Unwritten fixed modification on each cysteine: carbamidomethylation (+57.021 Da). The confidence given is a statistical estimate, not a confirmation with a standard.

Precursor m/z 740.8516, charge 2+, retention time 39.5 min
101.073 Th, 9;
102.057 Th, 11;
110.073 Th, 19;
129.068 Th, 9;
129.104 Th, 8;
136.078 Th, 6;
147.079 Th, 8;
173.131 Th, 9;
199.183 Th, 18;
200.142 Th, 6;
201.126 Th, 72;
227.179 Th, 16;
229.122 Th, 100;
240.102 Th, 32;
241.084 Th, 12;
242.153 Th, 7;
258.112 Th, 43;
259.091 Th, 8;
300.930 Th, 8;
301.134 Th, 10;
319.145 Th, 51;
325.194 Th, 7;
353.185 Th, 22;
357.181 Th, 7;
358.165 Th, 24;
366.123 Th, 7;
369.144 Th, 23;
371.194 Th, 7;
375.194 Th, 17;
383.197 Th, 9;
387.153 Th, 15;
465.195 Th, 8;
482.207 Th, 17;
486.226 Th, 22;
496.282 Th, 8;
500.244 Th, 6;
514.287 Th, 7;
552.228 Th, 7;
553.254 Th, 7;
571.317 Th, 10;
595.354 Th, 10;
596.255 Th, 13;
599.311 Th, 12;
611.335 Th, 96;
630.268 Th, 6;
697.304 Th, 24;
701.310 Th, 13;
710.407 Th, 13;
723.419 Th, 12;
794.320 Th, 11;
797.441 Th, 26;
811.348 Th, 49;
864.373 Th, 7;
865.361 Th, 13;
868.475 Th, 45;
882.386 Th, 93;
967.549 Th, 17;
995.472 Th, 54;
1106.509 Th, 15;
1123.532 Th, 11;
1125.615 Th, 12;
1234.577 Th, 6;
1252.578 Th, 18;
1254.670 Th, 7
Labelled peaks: 319.145 (y2), 482.207 (y3), 596.255 (y4), 697.304 (y5), 811.348 (y6), 882.386 (y7), 995.472 (y8), 1123.532 (y9), 1252.578 (y10), 229.122 (b2), 358.165 (b3), 486.226 (b4), 599.311 (b5), 301.134 (y2-H2O), 794.320 (y6-NH3), 864.373 (y7-H2O), 865.361 (y7-NH3), 1106.509 (y9-NH3), 1234.577 (y10-H2O), 201.126 (a2), 571.317 (a5), 240.102 (int(EQ-H2O)), 242.153 (int(QL)), 258.112 (int(EQ)), 369.144 (int(EEQ-H2O)), 387.153 (int(EEQ)), 500.244 (int(EEQL)), 101.073 (Q immonium), 102.057 (E immonium), 110.073 (H immonium), 136.078 (Y immonium)
Best candidate: VEEQLANTNYHY (0.99)
Modified residues: none | Formula: C65H93N17O23 | Monoisotopic mass: 1479.6630 Da | Error: +17.3 ppm | Cleavages seen: 9 of 11 | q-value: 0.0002 | Residues whose order the peaks leave open: V1-E2, H11-Y12
Further peaks fit a co-eluting peptide: ILEGTVASVPPQGGR/2 at m/z 740.92, with 227.179 (b2), 611.335 (y6), 710.407 (y7), 797.441 (y8), 868.475 (y9), 967.549 (y10), 1125.615 (y12)

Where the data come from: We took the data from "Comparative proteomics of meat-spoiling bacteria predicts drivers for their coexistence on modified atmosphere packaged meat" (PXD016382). Recorded for this sample: material: bacterial cells; medium: meat simulation medium; time: exponential growth phase. The sample was digested using trypsin. The peptide ions were fragmented by HCD; the mass spectrometer was Q Exactive HF-X.